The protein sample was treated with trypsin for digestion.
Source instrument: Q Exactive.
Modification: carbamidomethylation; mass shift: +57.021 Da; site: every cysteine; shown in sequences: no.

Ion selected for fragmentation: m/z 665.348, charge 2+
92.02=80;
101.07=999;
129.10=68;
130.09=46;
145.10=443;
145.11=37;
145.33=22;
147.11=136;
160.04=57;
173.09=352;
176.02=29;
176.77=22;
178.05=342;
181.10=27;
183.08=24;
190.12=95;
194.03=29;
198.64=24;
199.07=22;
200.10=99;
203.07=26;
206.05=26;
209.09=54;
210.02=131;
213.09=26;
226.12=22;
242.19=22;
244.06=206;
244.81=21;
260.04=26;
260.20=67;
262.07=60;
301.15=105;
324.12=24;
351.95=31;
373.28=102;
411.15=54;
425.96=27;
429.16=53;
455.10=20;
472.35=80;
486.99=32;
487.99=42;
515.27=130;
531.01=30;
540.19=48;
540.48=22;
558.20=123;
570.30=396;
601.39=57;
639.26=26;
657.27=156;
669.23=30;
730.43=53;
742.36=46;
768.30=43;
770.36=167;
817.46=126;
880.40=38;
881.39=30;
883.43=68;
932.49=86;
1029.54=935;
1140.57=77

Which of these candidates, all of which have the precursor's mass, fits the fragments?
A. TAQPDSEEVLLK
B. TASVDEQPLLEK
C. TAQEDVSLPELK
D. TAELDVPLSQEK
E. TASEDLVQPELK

It's A: TAQPDSEEVLLK.

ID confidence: 99%
Marked peaks:
101.07	imm. Q
129.10	y1-H2O
130.09	y1-NH3
145.10	a2
147.11	y1
173.09	b2
200.10	int(AQ)
203.07	int(DS)
213.09	int(PD)
226.12	int(QP)
242.19	y2-H2O
260.20	y2
301.15	b3
373.28	y3
429.16	int(PDSE)
472.35	y4
515.27	y9(2+)
558.20	int(PDSEE)
570.30	y10-H2O(2+)
601.39	y5
657.27	int(PDSEEV)
730.43	y6
817.46	y7
932.49	y8
1029.54	y9
1140.57	y10-NH3